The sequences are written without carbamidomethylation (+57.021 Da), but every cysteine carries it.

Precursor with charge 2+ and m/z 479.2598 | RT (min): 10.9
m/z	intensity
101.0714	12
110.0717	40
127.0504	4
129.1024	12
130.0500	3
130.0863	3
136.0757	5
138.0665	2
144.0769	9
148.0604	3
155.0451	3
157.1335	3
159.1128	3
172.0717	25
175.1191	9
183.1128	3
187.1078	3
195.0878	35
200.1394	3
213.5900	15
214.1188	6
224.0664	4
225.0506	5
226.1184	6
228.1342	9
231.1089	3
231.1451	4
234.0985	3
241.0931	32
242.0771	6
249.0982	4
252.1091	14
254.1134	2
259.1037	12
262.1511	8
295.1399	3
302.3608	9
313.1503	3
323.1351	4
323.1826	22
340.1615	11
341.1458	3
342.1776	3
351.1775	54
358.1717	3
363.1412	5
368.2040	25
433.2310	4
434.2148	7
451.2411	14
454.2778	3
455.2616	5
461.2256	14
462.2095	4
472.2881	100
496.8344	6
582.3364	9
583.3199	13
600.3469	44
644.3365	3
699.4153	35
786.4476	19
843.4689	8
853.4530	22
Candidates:
* NGSVQPISR (very high, 99%)
Theoretical neutral mass: 956.5039 Da
Matched intensity: 51%
Backbone bonds with an ion: 7 of 8
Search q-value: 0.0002
Explained peaks: 175.1191: y1, 262.1511: y2, 472.2881: y4, 600.3469: y5, 699.4153: y6, 786.4476: y7, 843.4689: y8, 172.0717: b2, 259.1037: b3, 358.1717: b4, 454.2778: y4-H2O, 455.2616: y4-NH3, 228.1342: y4-NH3²⁺, 582.3364: y5-H2O, 583.3199: y5-NH3, 155.0451: b2-NH3, 241.0931: b3-H2O, 242.0771: b3-NH3, 340.1615: b4-H2O, 341.1458: b4-NH3, 144.0769: a2, 231.1089: a3, 159.1128: internal SV-CO, 187.1078: internal SV, 226.1184: internal QP, 101.0714: immonium Q

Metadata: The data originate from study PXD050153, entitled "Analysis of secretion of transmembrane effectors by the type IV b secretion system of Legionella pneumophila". The sample comes from Legionella pneumophila. Proteolytic enzyme: trypsin. Precursors were fragmented using HCD; instrument: Q Exactive.